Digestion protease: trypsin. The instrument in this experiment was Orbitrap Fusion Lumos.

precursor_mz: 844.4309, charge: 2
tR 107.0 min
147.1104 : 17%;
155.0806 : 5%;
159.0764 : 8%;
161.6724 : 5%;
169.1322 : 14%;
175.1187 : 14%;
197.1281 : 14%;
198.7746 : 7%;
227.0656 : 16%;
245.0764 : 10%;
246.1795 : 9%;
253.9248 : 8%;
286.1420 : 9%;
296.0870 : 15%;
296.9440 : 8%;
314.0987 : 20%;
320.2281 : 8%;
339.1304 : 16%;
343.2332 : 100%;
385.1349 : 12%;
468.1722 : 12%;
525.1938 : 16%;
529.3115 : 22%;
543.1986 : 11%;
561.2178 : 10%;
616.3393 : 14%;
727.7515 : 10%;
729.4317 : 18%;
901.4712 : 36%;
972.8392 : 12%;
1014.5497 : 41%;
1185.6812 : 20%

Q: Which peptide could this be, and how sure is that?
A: EDSATGILGDLSWPVK
Match confidence: 0.99

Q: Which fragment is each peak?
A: y1 = 147.1104, int SA = 159.0764, int PV-CO = 169.1322, int PV = 197.1281, b2-H2O = 227.0656, b2 = 245.0764, y2 = 246.1795, b3-H2O = 314.0987, y3 = 343.2332, b4-H2O = 385.1349, y4 = 529.3115, b6-H2O = 543.1986, b6 = 561.2178, y5 = 616.3393, y6 = 729.4317, y8 = 901.4712, y9 = 1014.5497

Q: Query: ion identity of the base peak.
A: mz=343.2332; ion=y3; description=the last 3 residues (PVK), charge 1+

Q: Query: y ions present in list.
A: y1, y2, y3, y4, y5, y6, y8 and y9.